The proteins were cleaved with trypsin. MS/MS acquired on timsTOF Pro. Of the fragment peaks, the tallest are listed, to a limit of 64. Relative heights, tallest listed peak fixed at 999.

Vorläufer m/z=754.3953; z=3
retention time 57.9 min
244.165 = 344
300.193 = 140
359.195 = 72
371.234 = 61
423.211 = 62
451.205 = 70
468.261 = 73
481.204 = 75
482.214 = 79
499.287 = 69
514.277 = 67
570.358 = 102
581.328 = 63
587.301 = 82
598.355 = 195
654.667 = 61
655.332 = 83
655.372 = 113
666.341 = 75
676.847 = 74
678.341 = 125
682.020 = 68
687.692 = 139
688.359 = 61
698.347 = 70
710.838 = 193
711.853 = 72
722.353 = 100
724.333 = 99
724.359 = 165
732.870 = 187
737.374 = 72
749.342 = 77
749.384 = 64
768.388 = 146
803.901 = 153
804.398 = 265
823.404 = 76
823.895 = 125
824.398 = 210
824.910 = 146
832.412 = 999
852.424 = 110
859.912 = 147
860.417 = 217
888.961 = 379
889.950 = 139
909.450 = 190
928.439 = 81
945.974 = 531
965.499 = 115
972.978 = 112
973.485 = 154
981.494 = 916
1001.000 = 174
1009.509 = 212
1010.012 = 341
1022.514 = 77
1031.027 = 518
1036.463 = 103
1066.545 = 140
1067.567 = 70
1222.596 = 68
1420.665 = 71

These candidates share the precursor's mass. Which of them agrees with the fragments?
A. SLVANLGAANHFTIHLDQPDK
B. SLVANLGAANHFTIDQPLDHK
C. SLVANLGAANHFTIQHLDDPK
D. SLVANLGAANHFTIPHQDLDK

SLVANLGAANHFTIQHLDDPK (C).

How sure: 99%
Interpreted peaks: 244.165 y2+, 300.193 b3+, 359.195 y3+, 371.234 b4+, 481.204 int(HLDD), 570.358 a6+, 581.328 b6-NH3+, 587.301 y5+, 598.355 b6+, 654.667 y18+++, 655.372 b7+, 687.692 y19+++, 724.359 y6+, 732.870 y12++, 768.388 y13++, 803.901 y14++, 804.398 y14++ iso1, 823.404 y15-H2O++, 823.895 y15-NH3++, 824.398 y15-NH3++ iso1, 832.412 y15++, 852.424 y7+, 888.961 y16++, 945.974 y17++, 965.499 y8+, 972.978 y18-NH3++, 973.485 y18-NH3++ iso1, 981.494 y18++, 1001.000 b19-NH3++, 1009.509 b19++, 1010.012 b19++ iso1, 1022.514 y19-NH3++, 1031.027 y19++, 1066.545 y9+